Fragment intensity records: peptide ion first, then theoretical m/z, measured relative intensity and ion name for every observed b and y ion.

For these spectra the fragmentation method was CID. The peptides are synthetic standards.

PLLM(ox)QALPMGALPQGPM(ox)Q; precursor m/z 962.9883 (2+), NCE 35
673.297 <100> [y6]
1252.679 <94> [b12]
1142.533 <80> [y11]
783.443 <69> [b7]
786.381 <26> [y7]
1139.595 <26> [b11]
914.440 <8> [y9]
1011.537 <8> [b9]
448.186 <6> [y4]
670.359 <6> [b6]
857.419 <6> [y8]
1255.617 <6> [y12]
1477.791 <6> [b14]
880.496 <4> [b8]
391.165 <3> [y3]
599.322 <3> [b5]
1068.558 <3> [b10]
1045.480 <2> [y10]
1534.812 <2> [b15]
471.264 <1> [b4]
576.245 <1> [y5]

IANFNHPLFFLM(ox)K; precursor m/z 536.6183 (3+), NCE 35
712.363 <100> [y11++]
747.882 <25> [y12++]
655.342 <9> [y10++]
456.257 <6> [y7++]
185.128 <5> [b2]
446.240 <4> [b4]
581.807 <4> [y9++]
524.786 <2> [y8++]
697.342 <2> [b6]
911.506 <2> [y7]
701.369 <1> [y5]

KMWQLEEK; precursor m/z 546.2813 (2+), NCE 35
963.460 <100> [y7]
832.420 <84> [y6]
816.407 <51> [b6]
276.155 <25> [y2]
518.282 <21> [y4]
945.450 <20> [b7]
646.341 <14> [y5]
687.365 <7> [b5]
446.222 <6> [b3]
482.234 <6> [y7++]
260.143 <5> [b2]
405.198 <5> [y3]
259.645 <3> [y4++]
416.714 <3> [y6++]
473.229 <3> [b7++]
574.281 <3> [b4]
408.707 <1> [b6++]

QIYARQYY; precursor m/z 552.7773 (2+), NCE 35
462.240 <100> [b7++]
863.405 <54> [y6]
182.081 <38> [y1]
432.206 <38> [y6++]
345.145 <23> [y2]
629.304 <23> [y4]
700.341 <23> [y5]
242.150 <15> [b2]
405.213 <15> [b3]

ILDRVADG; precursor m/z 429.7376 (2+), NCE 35
632.300 <100> [y6]
392.222 <72> [b7++]
668.409 <42> [b6]
227.175 <31> [b2]
191.066 <19> [y2]
745.384 <15> [y7]
597.372 <12> [b5]
517.273 <6> [y5]
262.103 <5> [y3]
342.202 <5> [b3]
498.303 <4> [b4]
334.708 <3> [b6++]
361.172 <3> [y4]
373.196 <3> [y7++]
783.436 <1> [b7]

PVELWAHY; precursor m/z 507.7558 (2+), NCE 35
818.383 <100> [y6]
417.219 <65> [b7++]
326.171 <39> [b3]
689.341 <34> [y5]
182.081 <31> [y1]
833.430 <30> [b7]
197.128 <25> [b2]
576.257 <25> [y4]
439.255 <20> [b4]
319.140 <16> [y2]
390.177 <15> [y3]
917.452 <15> [y7]
696.372 <11> [b6]
625.334 <8> [b5]
345.174 <5> [y5++]
459.229 <5> [y7++]
409.695 <4> [y6++]